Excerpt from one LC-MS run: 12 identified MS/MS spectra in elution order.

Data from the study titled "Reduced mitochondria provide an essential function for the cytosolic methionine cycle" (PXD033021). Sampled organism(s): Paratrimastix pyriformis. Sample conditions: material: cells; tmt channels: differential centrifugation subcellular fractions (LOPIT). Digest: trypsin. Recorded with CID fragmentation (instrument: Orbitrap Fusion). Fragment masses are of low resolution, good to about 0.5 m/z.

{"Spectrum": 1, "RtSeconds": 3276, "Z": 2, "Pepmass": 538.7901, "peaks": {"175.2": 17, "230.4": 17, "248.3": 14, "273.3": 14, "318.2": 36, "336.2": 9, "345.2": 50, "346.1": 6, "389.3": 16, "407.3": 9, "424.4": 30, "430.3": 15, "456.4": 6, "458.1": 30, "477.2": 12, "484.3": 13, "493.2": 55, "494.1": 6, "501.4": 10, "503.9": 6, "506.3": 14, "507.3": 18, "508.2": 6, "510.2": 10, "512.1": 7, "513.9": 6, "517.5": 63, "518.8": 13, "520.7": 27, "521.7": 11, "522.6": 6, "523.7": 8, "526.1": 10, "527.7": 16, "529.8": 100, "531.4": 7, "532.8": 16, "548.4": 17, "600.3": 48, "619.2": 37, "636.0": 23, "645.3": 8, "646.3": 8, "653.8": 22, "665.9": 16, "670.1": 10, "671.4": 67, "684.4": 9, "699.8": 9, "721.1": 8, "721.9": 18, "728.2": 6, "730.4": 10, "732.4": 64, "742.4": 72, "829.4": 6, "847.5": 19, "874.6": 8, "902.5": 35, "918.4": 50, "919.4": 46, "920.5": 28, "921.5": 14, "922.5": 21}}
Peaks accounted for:
mz,ion
529.8,parent-H2O++
742.4,b6+
671.4,b5+
732.4,y7+
345.2,b1+
600.3,b4+
619.2,y6+
902.5,b7+
458.1,b2+
548.4,y5+
175.2,y1+
430.3,a2+
477.2,y4+
501.4,a3+
First choice: (tmt)-DLAAAAC(cam)R (confidence 0.99)
Modified residues: a TMT 6/10/11-plex tag on the N-terminus and carbamidomethylation on C7
Calculated mass: 1075.5647 Da
Species: Paratrimastix pyriformis
Observed mass: 1075.566 Da

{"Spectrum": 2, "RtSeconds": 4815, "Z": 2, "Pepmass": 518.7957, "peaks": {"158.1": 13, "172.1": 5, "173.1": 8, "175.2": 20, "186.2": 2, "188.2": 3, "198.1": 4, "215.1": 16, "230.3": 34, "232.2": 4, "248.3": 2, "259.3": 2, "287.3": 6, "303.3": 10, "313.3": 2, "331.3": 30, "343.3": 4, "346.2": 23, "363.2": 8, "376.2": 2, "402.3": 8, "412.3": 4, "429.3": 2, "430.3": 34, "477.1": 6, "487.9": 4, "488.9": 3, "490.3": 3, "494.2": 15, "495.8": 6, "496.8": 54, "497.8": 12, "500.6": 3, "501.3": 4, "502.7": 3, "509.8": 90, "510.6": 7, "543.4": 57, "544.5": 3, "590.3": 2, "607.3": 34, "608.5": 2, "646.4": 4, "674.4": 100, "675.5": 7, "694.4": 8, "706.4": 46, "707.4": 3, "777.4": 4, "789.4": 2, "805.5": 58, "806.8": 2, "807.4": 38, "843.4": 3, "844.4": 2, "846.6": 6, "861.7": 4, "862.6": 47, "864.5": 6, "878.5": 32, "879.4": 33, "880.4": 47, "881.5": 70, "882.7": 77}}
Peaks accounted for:
mz,ion
674.4,b4+
509.8,parent-H2O++
805.5,b5+
543.4,b3+
706.4,y6+
430.3,b2+
607.3,y5+
331.3,b1+
346.2,y3-NH3+
175.2,y1+
215.1,y2-NH3+
494.2,y4+
158.1,y1-NH3+
303.3,a1+
402.3,a2+
363.2,y3+
675.5,b4+ iso1
232.2,y2+
412.3,b2-H2O+
707.4,y6+ iso1
544.5,b3+ iso1
590.3,y5-NH3+
First choice: (tmt)-TVLMMGR (confidence 0.99)
Modified residues: a TMT 6/10/11-plex tag on the N-terminus
Calculated mass: 1035.5772 Da
Observed mass: 1035.577 Da

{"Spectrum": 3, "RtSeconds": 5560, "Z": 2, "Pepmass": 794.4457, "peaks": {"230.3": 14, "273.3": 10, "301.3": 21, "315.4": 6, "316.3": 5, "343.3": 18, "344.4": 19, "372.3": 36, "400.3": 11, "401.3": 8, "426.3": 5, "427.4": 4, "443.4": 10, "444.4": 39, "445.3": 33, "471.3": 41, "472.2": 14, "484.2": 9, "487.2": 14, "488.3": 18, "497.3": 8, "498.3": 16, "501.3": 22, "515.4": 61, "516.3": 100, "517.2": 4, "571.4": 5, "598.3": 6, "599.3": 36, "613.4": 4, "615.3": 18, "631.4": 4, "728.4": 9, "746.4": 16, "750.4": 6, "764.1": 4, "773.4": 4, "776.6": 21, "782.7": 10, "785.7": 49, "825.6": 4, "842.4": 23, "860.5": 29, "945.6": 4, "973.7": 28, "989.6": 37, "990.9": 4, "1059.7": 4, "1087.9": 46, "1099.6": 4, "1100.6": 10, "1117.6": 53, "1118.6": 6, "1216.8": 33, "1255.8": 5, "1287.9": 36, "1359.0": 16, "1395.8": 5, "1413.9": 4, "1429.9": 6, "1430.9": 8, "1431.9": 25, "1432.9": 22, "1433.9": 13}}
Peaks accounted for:
mz,ion
1117.6,y10+
785.7,parent-H2O++
1087.9,b8+
471.3,b3+
989.6,y9+
372.3,b2+
1287.9,y12+
599.3,b4+
1216.8,y11+
860.5,b6+
973.7,b7+
842.4,y8+
501.3,y5+
301.3,b1+
344.4,a2+
615.3,y6+
746.4,b5+
472.2,b3+ iso1
273.3,a1+
1100.6,y10-NH3+
443.4,a3+
728.4,y7+ or b5-H2O+
484.2,y5-NH3+
315.4,y3-H2O+
598.3,y6-NH3+
1118.6,y10+ iso1
1255.8,b10+
571.4,a4+
1395.8,b12-H2O+
945.6,a7+
1413.9,b12+
1099.6,y10-H2O+
1059.7,a8+
825.6,y8-NH3+
First choice: (tmt)-AAVQFNINPASAR (confidence 0.99)
Modified residues: a TMT 6/10/11-plex tag on the N-terminus
Calculated mass: 1586.8732 Da
Observed mass: 1586.877 Da

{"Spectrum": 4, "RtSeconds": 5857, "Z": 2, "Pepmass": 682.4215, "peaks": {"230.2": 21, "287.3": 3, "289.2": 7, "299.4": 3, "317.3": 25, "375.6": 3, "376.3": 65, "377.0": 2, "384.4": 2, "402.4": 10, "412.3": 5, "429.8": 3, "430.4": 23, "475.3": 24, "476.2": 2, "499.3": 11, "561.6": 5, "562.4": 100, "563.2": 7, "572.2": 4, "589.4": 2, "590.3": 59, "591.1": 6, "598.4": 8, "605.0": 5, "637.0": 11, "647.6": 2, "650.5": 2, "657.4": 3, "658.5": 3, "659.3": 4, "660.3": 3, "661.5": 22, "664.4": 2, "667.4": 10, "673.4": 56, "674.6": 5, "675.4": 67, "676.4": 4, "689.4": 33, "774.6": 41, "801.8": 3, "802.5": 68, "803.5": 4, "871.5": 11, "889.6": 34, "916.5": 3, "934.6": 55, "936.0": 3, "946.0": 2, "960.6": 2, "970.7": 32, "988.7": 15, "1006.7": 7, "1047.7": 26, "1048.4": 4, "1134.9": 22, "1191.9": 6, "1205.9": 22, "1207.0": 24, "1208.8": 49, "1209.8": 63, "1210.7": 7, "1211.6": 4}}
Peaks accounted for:
mz,ion
562.4,y3+ or a3+
802.5,b5+
675.4,y4+
376.3,y1+
590.3,b3+
673.4,parent-H2O++
934.6,y6+
774.6,y5+
889.6,b6+
689.4,b4+
970.7,b7-H2O+
1047.7,y7+
317.3,b1+
475.3,y2+
430.4,b2+
661.5,a4+
988.7,b7+
871.5,b6-H2O+
402.4,a2+
289.2,a1+
591.1,b3+ iso1
412.3,b2-H2O+
676.4,y4+ iso1
803.5,b5+ iso1
658.5,y4-NH3+
916.5,y6-H2O+
476.2,y2+ iso1
960.6,a7+
First choice: (tmt)-SLC(cam)VISVK(tmt) (confidence 0.99)
Modified residues: a TMT 6/10/11-plex tag on the N-terminus, carbamidomethylation on C3 and a TMT 6/10/11-plex tag on K8
Calculated mass: 1362.8311 Da
Species: Paratrimastix pyriformis
Observed mass: 1362.828 Da

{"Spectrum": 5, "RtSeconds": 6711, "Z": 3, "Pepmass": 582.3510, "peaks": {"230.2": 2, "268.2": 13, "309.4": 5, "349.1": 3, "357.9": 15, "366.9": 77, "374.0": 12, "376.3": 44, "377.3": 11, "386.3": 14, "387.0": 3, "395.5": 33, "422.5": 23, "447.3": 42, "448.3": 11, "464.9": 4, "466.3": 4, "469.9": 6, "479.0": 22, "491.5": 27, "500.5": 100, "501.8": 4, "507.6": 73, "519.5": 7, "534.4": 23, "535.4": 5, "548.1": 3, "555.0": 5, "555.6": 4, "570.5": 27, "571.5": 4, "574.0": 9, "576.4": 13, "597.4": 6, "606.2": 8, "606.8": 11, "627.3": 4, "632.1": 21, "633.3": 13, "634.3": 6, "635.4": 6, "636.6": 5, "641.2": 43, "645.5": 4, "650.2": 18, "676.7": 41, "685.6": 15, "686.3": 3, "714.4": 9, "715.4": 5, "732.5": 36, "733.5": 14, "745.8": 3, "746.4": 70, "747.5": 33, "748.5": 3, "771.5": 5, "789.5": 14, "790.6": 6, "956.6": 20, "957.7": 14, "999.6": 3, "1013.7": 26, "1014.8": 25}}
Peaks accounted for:
mz,ion
500.5,y8++
366.9,y5++
507.6,b8++
746.4,b5+
376.3,y1+
447.3,y2+
676.7,b12-H2O++
732.5,y5+
747.5,b5+ iso1
395.5,y6++
491.5,y8-H2O++
1013.7,b8+
534.4,y3+
422.5,b6++
479.0,b7++
956.6,b7+
650.2,b11++
685.6,b12++
733.5,y5+ iso1
386.3,y6-H2O++
789.5,y6+
957.7,b7+ iso1
576.4,parent-H2O+++
606.8,b10++
377.3,y1+ iso1
790.6,y6+ iso1
469.9,b7-H2O++
597.4,b10-H2O++
535.4,y3+ iso1
771.5,y6-H2O+
999.6,y8+
First choice: (tmt)-AFGQLPLGPTSAK(tmt) (confidence 0.99)
Modified residues: a TMT 6/10/11-plex tag on the N-terminus and a TMT 6/10/11-plex tag on K13
Calculated mass: 1744.0289 Da
Species: Paratrimastix pyriformis
Observed mass: 1744.031 Da

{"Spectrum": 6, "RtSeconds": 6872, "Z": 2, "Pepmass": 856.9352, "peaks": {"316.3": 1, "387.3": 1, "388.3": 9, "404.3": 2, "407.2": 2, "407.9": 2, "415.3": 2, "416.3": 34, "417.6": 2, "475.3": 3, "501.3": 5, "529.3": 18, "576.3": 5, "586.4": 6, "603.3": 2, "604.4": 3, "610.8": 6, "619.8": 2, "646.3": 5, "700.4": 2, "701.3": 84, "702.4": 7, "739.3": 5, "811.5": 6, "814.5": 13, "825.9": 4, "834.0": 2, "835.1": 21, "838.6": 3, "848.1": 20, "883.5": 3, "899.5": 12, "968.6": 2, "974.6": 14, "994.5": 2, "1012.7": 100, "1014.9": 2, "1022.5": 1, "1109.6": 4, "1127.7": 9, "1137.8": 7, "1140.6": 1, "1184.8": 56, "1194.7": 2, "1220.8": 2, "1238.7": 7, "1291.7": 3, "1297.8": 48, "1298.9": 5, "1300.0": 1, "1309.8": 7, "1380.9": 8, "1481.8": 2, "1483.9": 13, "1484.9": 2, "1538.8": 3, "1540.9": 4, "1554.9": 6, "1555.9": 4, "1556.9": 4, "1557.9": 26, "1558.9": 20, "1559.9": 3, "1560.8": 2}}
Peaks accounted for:
mz,ion
1012.7,y9+
701.3,b4+
1184.8,y11+
1297.8,y12+
416.3,b1+
848.1,parent-H2O++
529.3,b2+
974.6,b6+
814.5,b5+
899.5,y8+
388.3,a1+
1127.7,y10+
1380.9,b10+
1137.8,b7+
702.4,b4+ iso1
1309.8,b9+
1238.7,b8+
586.4,b3+
739.3,y7+
1298.9,y12+ iso1
501.3,a2+
576.3,y6+
475.3,y5+
1291.7,b9-H2O+
1538.8,b12+
1481.8,b11+
1220.8,b8-H2O+
First choice: (tmt)-WIGDLC(cam)YTAATGR (confidence 0.99)
Modified residues: a TMT 6/10/11-plex tag on the N-terminus and carbamidomethylation on C6
Calculated mass: 1711.8555 Da
Species: Paratrimastix pyriformis
Observed mass: 1711.856 Da

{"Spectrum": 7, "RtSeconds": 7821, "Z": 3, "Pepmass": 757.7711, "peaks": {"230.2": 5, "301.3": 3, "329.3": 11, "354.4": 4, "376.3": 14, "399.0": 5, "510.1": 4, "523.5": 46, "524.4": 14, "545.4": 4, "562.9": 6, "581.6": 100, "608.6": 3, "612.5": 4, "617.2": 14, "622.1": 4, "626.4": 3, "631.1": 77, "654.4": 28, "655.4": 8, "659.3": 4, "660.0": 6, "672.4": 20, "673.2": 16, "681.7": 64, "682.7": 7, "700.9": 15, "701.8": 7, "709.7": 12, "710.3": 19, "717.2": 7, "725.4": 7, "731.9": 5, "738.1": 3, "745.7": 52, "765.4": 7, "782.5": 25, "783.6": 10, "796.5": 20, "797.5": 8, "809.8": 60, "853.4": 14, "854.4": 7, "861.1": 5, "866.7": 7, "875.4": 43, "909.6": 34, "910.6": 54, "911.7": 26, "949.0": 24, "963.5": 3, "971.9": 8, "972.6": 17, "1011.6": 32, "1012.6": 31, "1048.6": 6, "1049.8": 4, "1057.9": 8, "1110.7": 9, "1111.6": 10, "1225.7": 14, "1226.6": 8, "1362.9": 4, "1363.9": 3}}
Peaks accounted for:
mz,ion
581.6,b9++
631.1,b10++
681.7,b11++ or y10++
809.8,b14++
910.6,y6+
745.7,b13++
523.5,y2+
875.4,b15++
909.6,b7+
1011.6,y7+
654.4,y3+
911.7,y6+ iso1
782.5,y4+
949.0,b16++
672.4,b11-H2O++
796.5,b6+
710.3,b12++
700.9,b12-H2O++
376.3,y1+
524.4,y2+ iso1
853.4,y5+
1225.7,y9+
329.3,b1+
783.6,y4+ iso1
1110.7,y8+
797.5,b6+ iso1
1226.6,y9+ iso1
971.9,y16++
655.4,y3+ iso1
854.4,y5+ iso1
725.4,b5+
1362.9,y10+
622.1,b10-H2O++
1363.9,y10+ iso1
301.3,a1+
626.4,b4+
First choice: (tmt)-VPLSVAIHDVTGAQMFK(tmt) (confidence 0.99)
Modified residues: a TMT 6/10/11-plex tag on the N-terminus and a TMT 6/10/11-plex tag on K17
Calculated mass: 2270.2863 Da
Species: Paratrimastix pyriformis
Observed mass: 2270.291 Da

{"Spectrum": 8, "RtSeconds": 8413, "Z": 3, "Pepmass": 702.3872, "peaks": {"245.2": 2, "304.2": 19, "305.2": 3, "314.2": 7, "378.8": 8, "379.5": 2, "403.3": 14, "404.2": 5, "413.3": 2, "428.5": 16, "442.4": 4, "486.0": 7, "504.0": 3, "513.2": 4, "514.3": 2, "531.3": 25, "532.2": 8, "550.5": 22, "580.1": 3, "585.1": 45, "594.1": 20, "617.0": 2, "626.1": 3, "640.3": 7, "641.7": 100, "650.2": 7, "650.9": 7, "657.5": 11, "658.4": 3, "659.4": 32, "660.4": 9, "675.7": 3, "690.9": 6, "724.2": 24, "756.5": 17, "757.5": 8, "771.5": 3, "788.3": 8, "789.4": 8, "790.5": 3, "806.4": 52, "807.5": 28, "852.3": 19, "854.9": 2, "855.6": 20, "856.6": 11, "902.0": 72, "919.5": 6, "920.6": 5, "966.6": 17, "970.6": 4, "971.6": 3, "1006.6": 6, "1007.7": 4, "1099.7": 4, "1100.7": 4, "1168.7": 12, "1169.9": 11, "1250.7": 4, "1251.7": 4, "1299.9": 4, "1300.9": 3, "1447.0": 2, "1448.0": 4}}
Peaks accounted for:
mz,ion
641.7,b10-H2O++
902.0,b14++
806.4,y6+
585.1,b9-H2O++
659.4,y5+
807.5,y6+ iso1
531.3,y4+
724.2,b11++
550.5,b8++
855.6,b6+
594.1,b9++
852.3,b13++
304.2,y2+
756.5,b5+
428.5,b6++
403.3,y3+
1168.7,b9-H2O+
657.5,b4+
856.6,b6+ iso1
1169.9,b9-H2O+ iso1
660.4,y5+ iso1
757.5,b5+ iso1
532.2,y4+ iso1
640.3,b4-NH3+
919.5,y7+
1006.6,y8+
404.2,y3+ iso1
442.4,b2+
1007.7,y8+ iso1
1099.7,b8+
970.6,b7+
1250.7,y10+
513.2,y4-H2O+
658.4,b4+ iso1
626.1,y10++
971.6,b7+ iso1
504.0,y8++
1447.0,b11+
First choice: (tmt)-VLSQVVDESLFQQVER (confidence 0.99)
Modified residues: a TMT 6/10/11-plex tag on the N-terminus
Calculated mass: 2104.1367 Da
Species: Paratrimastix pyriformis
Observed mass: 2104.140 Da

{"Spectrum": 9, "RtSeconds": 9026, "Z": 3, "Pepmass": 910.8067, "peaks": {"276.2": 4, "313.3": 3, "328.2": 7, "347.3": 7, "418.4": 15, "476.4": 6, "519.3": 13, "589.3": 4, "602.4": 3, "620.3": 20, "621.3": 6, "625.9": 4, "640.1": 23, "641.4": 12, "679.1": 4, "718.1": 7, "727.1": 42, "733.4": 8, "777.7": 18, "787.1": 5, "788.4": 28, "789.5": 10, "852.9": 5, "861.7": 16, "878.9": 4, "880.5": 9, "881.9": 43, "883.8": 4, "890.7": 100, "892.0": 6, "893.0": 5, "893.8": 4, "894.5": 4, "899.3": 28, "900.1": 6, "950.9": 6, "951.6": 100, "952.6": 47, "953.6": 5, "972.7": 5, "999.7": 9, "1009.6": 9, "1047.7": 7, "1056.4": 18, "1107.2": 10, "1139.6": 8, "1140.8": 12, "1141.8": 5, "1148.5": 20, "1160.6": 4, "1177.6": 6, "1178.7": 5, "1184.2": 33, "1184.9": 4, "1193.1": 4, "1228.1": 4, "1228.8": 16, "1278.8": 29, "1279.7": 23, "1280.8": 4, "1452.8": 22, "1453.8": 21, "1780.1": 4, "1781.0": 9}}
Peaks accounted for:
mz,ion
951.6,b6+
890.7,y16++
952.6,b6+ iso1
881.9,y16-H2O++ or y16-NH3++
727.1,y13++
1278.8,b9+ or b21++
788.4,b5+
640.1,b9++
1452.8,y13+
1453.8,y13+ iso1
1148.5,b18-H2O++
620.3,y6+
777.7,y14++
1056.4,b16++
861.7,b13++
418.4,y4+
519.3,y5+
1140.8,y10+
641.4,b4+
789.5,b5+ iso1
880.5,y8+
999.7,b15++
1009.6,y9+
733.4,y7+
347.3,y3+
718.1,y13-H2O++
1177.6,b8+
621.3,y6+ iso1
1178.7,b8+ iso1
1141.8,y10+ iso1
787.1,b12-H2O++
1780.1,y16+
1160.6,b8-NH3+
276.2,y2+
625.9,y11-H2O++
1228.1,b20++
602.4,y6-H2O+
First choice: (tmt)-AVLQFYPETPSQMEFLTTAATR (confidence 0.99)
Modified residues: a TMT 6/10/11-plex tag on the N-terminus
Calculated mass: 2729.3937 Da
Species: Paratrimastix pyriformis
Observed mass: 2729.398 Da

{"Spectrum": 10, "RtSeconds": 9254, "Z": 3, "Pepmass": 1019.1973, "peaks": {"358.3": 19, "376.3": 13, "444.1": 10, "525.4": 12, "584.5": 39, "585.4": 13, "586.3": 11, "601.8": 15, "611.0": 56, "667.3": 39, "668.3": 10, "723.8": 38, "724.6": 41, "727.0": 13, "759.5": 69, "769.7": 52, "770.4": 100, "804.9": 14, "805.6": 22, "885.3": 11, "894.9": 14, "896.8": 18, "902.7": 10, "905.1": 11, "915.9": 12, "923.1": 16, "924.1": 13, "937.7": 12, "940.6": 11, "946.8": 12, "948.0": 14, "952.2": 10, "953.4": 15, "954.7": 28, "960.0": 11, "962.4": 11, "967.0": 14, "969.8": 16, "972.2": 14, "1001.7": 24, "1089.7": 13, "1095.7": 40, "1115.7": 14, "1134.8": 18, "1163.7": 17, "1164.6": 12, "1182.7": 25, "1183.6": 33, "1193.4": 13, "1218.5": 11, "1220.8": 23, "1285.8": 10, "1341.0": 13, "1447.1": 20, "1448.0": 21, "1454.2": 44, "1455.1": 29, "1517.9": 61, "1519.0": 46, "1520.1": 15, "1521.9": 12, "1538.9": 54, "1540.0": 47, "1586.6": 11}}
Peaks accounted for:
mz,ion
770.4,y11++
759.5,b12++
1517.9,b12+
611.0,b9++
1538.9,y11+
1540.0,y11+ iso1
1519.0,b12+ iso1
1095.7,y7+
723.8,b11++
1182.7,y8+
1220.8,b9+
805.6,y12++
358.3,y1-H2O+
1163.7,b8+
972.2,b16-H2O++
1341.0,b22++
376.3,y1+
937.7,b15++
1521.9,y11-NH3+
1164.6,b8+ iso1
First choice: (tmt)-M(ox)LVC(cam)GEDLGLLAPC(cam)VSPIMSQYK(tmt) (confidence 0.90)
Modified residues: a TMT 6/10/11-plex tag on the N-terminus, oxidation on M1, carbamidomethylation on C4, carbamidomethylation on C14 and a TMT 6/10/11-plex tag on K23
Calculated mass: 3054.5668 Da
Species: Paratrimastix pyriformis
Observed mass: 3054.570 Da

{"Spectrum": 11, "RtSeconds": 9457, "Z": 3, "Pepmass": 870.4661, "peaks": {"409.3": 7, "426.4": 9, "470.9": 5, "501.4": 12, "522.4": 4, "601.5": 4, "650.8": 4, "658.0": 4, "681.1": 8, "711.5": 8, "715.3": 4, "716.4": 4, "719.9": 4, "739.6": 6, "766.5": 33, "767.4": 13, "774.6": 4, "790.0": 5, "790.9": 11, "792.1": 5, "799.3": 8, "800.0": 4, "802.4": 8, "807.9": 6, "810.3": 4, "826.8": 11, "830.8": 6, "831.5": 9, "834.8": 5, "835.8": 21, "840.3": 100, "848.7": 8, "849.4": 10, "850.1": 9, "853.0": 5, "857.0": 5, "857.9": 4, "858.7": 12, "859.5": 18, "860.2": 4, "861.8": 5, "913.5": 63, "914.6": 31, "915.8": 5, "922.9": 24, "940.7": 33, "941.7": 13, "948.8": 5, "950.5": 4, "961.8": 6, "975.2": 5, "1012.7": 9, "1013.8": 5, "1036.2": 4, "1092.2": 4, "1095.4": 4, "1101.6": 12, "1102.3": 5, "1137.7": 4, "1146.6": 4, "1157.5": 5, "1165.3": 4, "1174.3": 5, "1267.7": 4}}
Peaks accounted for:
mz,ion
840.3,b16-H2O++
913.5,y7+
766.5,y6+
940.7,b8+
914.6,y7+ iso1
922.9,b17++
835.8,y15++
767.4,y6+ iso1
941.7,b8+ iso1
501.4,b3+
849.4,b16++
1012.7,y8+
711.5,b5+
409.3,y3+
1013.8,y8+ iso1
1092.2,b20-H2O++
522.4,y4+
First choice: (tmt)-ASLPLSAAPTEGDGTVFPFLYAR (confidence 0.90)
Modified residues: a TMT 6/10/11-plex tag on the N-terminus
Calculated mass: 2608.3740 Da
Species: Paratrimastix pyriformis
Observed mass: 2608.376 Da

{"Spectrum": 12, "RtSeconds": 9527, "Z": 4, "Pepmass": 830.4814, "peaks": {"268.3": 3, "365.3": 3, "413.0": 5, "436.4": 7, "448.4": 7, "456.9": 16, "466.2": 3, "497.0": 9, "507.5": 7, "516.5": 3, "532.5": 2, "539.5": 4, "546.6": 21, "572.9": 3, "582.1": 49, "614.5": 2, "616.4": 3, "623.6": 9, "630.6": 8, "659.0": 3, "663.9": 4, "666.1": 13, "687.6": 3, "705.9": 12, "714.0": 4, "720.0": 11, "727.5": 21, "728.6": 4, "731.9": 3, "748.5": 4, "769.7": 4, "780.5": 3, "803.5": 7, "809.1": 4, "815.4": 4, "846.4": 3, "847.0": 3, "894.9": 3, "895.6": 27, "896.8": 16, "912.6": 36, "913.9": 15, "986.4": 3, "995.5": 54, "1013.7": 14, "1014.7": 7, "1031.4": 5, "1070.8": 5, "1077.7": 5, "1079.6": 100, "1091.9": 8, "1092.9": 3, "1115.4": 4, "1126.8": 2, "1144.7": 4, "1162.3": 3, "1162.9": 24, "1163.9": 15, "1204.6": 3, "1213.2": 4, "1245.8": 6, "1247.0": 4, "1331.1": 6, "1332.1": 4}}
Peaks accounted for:
mz,ion
995.5,y19++
582.1,b10++
912.6,y8+
895.6,b7+ or y8-NH3+
1162.9,b10+
546.6,b9++
727.5,b5+
456.9,y8++
1163.9,b10+ iso1
1013.7,y9+
666.1,b12++
497.0,b8++
1091.9,b9+
507.5,y9++
1014.7,y9+ iso1
1331.1,b12+
1332.1,b12+ iso1
539.5,b3-H2O+
728.6,b5+ iso1
1092.9,b9+ iso1
616.4,y5+
687.6,y6+
614.5,b4+
1126.8,y10+
First choice: (tmt)-LTLGLPAPVAPAPVTPANPDAITPQATLNLR (confidence 0.99)
Modified residues: a TMT 6/10/11-plex tag on the N-terminus
Calculated mass: 3317.8914 Da
Species: Paratrimastix pyriformis
Observed mass: 3317.896 Da